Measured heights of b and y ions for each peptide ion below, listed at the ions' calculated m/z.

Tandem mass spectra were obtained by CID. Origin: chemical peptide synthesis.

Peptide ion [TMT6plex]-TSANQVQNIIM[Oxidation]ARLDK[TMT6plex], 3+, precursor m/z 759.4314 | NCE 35
```
376.276/100 y1
489.287/33 b3
723.919/67 y10²⁺
951.009/100 b15²⁺
```

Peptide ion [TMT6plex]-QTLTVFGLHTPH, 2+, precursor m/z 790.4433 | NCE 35
```
253.130/15 y2
354.177/6 y3
358.229/3 b1
459.276/3 b2
491.236/4 y4
572.361/5 b3
604.320/1 y5
613.858/44 b9²⁺
661.342/5 y6
664.382/100 b10²⁺
673.408/8 b4
712.909/25 b11²⁺
772.477/40 b5
808.410/3 y7
907.478/3 y8
919.545/10 b6
976.567/15 b7
1008.526/3 y9
1089.651/35 b8
1121.610/2 y10
1222.658/3 y11
1226.709/23 b9
1327.757/59 b10
1424.810/24 b11
```

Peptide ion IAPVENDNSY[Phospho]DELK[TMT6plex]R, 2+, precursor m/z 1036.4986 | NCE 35
```
510.292/1 b5
532.377/3 y2
610.300/1 y7²⁺
624.335/2 b6
645.461/5 y3
667.321/17 y8²⁺
724.835/3 y9²⁺
739.362/7 b7
774.503/23 y4
781.856/15 y10²⁺
846.377/1 y11²⁺
853.405/2 b8
889.530/2 y5
895.912/35 y12²⁺
940.437/3 b9
944.438/100 y13²⁺
949.443/7 b14²⁺
979.957/30 y14²⁺
1132.560/4 y6
1183.467/1 b10
1219.592/6 y7
1298.494/5 b11
1333.635/18 y8
1427.536/1 b12
1448.662/3 y9
1562.705/1 y10
1897.878/4 b14
```

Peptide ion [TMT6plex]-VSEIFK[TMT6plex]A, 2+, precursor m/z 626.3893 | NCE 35
```
329.239/36 b1
416.271/14 b2
447.313/34 y2
462.274/45 y6²⁺
545.313/54 b3
581.865/100 b6²⁺
594.381/49 y3
658.397/29 b4
707.465/41 y4
805.466/17 b5
836.508/15 y5
923.540/89 y6
```

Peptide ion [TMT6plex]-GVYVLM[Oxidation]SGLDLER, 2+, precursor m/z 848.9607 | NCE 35
```
287.192/17 b1
386.260/33 b2
417.246/100 y3
549.323/50 b3
648.392/67 b4
702.378/17 y6
761.476/50 b5
789.410/50 y7
908.511/33 b6
936.445/17 y8
1049.530/33 y9
1280.676/83 b10
1311.661/33 y11
1522.802/33 b12
```

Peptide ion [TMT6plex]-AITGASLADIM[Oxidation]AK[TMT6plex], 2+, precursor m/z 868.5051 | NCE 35
```
301.207/14 b1
376.276/17 y1
414.291/27 b2
447.313/14 y2
515.339/14 b3
572.361/12 b4
594.348/12 y3
643.398/63 b5
707.432/63 y4
730.430/26 b6
822.459/19 y5
843.514/27 b7
893.496/24 y6
914.551/21 b8
1006.580/11 y7
1029.578/100 b9
1093.612/19 y8
1142.662/21 b10
1164.650/8 y9
1221.671/20 y10
1289.697/12 b11
1322.719/36 y11
1360.734/8 b12
1435.803/13 y12
```

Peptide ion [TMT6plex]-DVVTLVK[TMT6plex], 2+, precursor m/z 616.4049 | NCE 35
```
345.197/84 b1
376.276/19 y1
444.266/13 b2
475.344/11 y2
543.334/12 b3
588.428/26 y3
644.382/5 b4
689.476/16 y4
757.466/8 b5
788.544/16 y5
856.534/13 b6
887.613/100 y6
```

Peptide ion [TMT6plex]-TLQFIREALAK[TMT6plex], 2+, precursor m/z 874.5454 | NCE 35
```
331.218/20 b1
376.276/100 y1
444.302/20 b2
447.313/60 y2
494.811/10 b6²⁺
559.332/10 b7²⁺
560.397/40 y3
572.361/50 b3
588.869/10 y8²⁺
594.851/20 b8²⁺
631.434/60 y4
651.393/30 b9²⁺
652.898/10 y9²⁺
686.911/30 b10²⁺
709.440/20 y10²⁺
719.429/60 b4
760.477/50 y5
832.513/70 b5
916.578/40 y6
988.614/30 b6
1029.662/30 y7
1117.657/40 b7
1176.730/30 y8
1188.694/40 b8
1301.778/50 b9
1304.789/30 y9
1372.815/70 b10
1417.873/30 y10
```

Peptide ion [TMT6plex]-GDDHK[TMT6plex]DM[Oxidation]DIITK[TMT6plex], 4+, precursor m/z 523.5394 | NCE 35
```
239.165/1 y2²⁺
295.707/1 y3²⁺
327.656/1 b4²⁺
337.859/1 b5³⁺
376.276/20 y1
402.219/8 b2
425.213/6 b7³⁺
463.555/100 b8³⁺
477.323/42 y2
479.951/12 y8³⁺
501.250/83 b9³⁺
506.285/5 b5²⁺
517.246/4 b3
538.945/16 b10³⁺
540.794/2 y7²⁺
563.798/14 b6²⁺
572.627/3 b11³⁺
590.407/32 y3
637.316/1 b7²⁺
694.829/7 b8²⁺
703.492/4 y4
719.423/4 y8²⁺
751.372/9 b9²⁺
807.914/3 b10²⁺
818.518/2 y5
```

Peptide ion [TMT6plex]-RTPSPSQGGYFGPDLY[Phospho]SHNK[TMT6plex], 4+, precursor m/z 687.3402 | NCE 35
```
314.192/8 y3²⁺
336.206/2 b4²⁺
357.513/2 y6³⁺
357.708/7 y4²⁺
376.276/16 y1
386.271/1 b1
428.248/5 b6²⁺
447.213/2 y9³⁺
479.223/4 y5²⁺
487.319/3 b2
490.319/32 y2
492.277/5 b7²⁺
496.236/3 y10³⁺
520.788/4 b8²⁺
535.765/41 y6²⁺
549.299/9 b9²⁺
550.590/3 y11³⁺
569.597/3 y12³⁺
584.372/3 b3
588.605/3 y13³⁺
593.279/4 y7²⁺
627.378/14 y3
630.830/20 b10²⁺
631.291/15 y14³⁺
641.805/12 y8²⁺
660.301/14 y15³⁺
670.316/22 y9²⁺
671.404/29 b4
704.365/22 b11²⁺
714.410/12 y4
721.663/2 y17³⁺
732.875/32 b12²⁺
743.850/26 y10²⁺
753.014/9 b18³⁺
754.014/4 y18³⁺
768.457/4 b5
781.402/3 b13²⁺
787.697/2 y19³⁺
791.028/20 b19³⁺
825.382/5 y11²⁺
838.915/100 b14²⁺
853.893/4 y12²⁺
855.489/4 b6
882.403/5 y13²⁺
895.457/17 b15²⁺
946.432/1 y14²⁺
957.439/2 y5
983.547/2 b7
989.949/1 y15²⁺
1016.972/17 b16²⁺
1038.475/2 y16²⁺
1040.569/2 b8
1060.488/5 b17²⁺
1070.523/2 y6
1097.590/1 b9
1130.517/1 y18²⁺
1185.550/1 y7
1260.653/2 b10
1282.603/1 y8
```

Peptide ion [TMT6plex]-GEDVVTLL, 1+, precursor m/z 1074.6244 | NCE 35
```
416.234/7 b2
531.261/76 b3
630.330/56 b4
729.398/89 b5
830.446/62 b6
943.530/100 b7
```